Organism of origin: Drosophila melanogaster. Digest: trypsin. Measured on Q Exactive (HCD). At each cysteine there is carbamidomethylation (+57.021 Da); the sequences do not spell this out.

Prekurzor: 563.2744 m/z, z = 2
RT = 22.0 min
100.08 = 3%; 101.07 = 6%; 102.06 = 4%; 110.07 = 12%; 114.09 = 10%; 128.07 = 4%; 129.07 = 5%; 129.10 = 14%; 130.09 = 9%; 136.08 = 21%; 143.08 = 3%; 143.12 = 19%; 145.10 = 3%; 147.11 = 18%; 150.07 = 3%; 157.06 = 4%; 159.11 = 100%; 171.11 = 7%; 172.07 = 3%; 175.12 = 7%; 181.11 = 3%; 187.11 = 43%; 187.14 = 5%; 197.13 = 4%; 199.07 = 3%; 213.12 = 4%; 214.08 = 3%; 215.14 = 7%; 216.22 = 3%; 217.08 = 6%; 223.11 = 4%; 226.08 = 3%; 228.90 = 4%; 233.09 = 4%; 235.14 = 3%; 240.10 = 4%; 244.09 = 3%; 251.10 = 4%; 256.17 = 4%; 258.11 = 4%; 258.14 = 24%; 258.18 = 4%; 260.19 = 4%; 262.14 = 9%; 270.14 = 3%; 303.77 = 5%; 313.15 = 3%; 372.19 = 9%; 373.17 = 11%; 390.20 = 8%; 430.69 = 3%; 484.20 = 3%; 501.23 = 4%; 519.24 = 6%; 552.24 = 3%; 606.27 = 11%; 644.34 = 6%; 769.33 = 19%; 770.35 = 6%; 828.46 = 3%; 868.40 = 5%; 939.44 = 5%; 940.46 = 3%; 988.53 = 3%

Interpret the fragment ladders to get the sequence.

Precursor m/z 563.2744, charge 2+, neutral mass 1124.534 Da.

Starting from water plus a proton (19.018), the y series reads from the C-terminus:
y1 147.11: +128.09 = K
y2 262.14: +115.03 = D
y3 390.20: +128.06 = Q
y4 519.24: +129.04 = E
y5 606.27: +87.03 = S
y6 769.33: +163.06 = Y
y7 868.40: +99.07 = V
y8 939.44: +71.04 = A
Taking the last y ion from MH+ leaves 186.10 = tentatively S + V, order unknown

The b ladder begins at 1.007 (a proton) and is read from the N-terminus:
b2 187.11: +186.10 = tentatively S + V, order unknown
b3 258.14: +71.03 = A

These singly charged ions give only part of the sequence: [186.10]AVYSEQDK.

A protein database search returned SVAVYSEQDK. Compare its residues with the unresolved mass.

186.10: SV, 186.100 by calculation
Whole peptide: calculated 1124.535 Da, measured 1124.534.

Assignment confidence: 99%
Labelled peaks: y1 (147.11), y2 (262.14), y3 (390.20), y4 (519.24), y5 (606.27), y6 (769.33), y7 (868.40), y8 (939.44), b2 (187.11), b3 (258.14), y1-H2O (129.10), y1-NH3 (130.09), y3-H2O (372.19), y3-NH3 (373.17), y4-H2O (501.23), a2 (159.11), internal VA-CO (143.12), internal VA (171.11), internal SE-H2O (199.07), internal SE (217.08), internal YS-CO (223.11), internal YS-H2O (233.09), internal QD (244.09), internal YS (251.10), immonium Q (101.07), immonium E (102.06), immonium Y (136.08)